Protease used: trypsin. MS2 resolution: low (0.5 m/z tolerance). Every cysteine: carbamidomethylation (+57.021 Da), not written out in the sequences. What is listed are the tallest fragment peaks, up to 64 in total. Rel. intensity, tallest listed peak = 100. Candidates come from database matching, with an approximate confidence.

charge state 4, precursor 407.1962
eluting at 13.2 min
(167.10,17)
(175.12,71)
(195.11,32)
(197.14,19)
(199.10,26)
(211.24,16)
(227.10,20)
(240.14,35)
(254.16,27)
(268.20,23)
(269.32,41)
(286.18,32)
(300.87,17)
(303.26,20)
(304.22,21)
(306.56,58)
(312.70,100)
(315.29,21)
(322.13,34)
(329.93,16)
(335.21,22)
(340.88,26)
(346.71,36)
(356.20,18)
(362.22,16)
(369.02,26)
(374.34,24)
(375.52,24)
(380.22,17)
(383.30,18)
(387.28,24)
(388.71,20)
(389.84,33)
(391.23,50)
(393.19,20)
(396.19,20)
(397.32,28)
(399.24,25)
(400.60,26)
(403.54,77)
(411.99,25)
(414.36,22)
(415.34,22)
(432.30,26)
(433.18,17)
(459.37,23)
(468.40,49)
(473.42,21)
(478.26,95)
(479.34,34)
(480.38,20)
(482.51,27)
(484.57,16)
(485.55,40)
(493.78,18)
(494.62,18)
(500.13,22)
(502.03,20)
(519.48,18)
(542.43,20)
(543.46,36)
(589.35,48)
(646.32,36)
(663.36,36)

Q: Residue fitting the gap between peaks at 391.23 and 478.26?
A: Delta = 87.03; match: serine (S) (residue mass 87.03).

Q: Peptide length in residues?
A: 14 residues in total.

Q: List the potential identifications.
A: EREKPEGHGQSSER, 99%

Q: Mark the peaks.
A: y1 175.12, b2-18 268.20, b2 286.18, y2 304.22, b8^3+ 322.13, a3 387.28, y3 391.23, y4 478.26, y4 iso1 479.34, b8^2+ 482.51, y9^2+ 493.78, y10^2+ 542.43, b4 543.46, y6 663.36

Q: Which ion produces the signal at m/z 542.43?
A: Identity of m/z 542.43: y10^2+ - the last 10 residues (PEGHGQSSER), charge 2+.

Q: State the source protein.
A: Nuclear speckle splicing regulatory protein 1 (Nsrp1, Q5NCR9), residues 422 to 435.